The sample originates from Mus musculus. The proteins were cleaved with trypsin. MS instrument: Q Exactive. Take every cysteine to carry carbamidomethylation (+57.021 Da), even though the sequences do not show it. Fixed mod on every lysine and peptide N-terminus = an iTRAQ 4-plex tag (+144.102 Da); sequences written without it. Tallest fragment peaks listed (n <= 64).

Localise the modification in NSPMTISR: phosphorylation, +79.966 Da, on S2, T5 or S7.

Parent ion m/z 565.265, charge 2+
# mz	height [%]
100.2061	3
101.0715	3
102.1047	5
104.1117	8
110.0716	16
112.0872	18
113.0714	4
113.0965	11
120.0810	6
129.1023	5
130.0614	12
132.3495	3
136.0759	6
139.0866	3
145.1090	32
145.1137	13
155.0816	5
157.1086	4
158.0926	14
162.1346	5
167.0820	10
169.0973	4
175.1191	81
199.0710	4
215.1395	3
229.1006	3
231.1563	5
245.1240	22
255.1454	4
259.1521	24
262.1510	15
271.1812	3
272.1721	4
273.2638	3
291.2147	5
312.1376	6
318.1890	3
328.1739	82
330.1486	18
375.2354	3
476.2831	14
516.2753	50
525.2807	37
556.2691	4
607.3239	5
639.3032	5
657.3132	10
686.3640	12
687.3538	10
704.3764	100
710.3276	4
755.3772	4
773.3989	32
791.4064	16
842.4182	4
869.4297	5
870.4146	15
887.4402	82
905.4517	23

The site of modification is S2; the peptide is NS(ph)PMTISR. There is a fit between y4 at 476.2831, y5 at 607.3239 and y6 at 704.3764 and S2, and none between y4 at 476.2831, y5 at 607.3239 and y6 at 704.3764 and T5. y2 at 262.1510, y4 at 476.2831 and y6 at 704.3764 can be matched with the modification on S2, but not with it on S7.

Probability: 0.99
Fragment ions: imm R-NH3 at 112.0872, whole tag at 145.1090, y1-H2O at 157.1086, y1-NH3 at 158.0926, y1 at 175.1191, internal TI at 215.1395, internal PM at 229.1006, a1 at 231.1563, y2-NH3 at 245.1240, b1 at 259.1521, y2 at 262.1510, internal PMT-H2O at 312.1376, b2-H3PO4 at 328.1739, internal PMT at 330.1486, y3 at 375.2354, y4 at 476.2831, precursor-H3PO4²⁺ at 516.2753, y5 at 607.3239, b5-H3PO4 at 657.3132, y6-H2O at 686.3640, y6-NH3 at 687.3538, y6 at 704.3764, y7-H3PO4 at 773.3989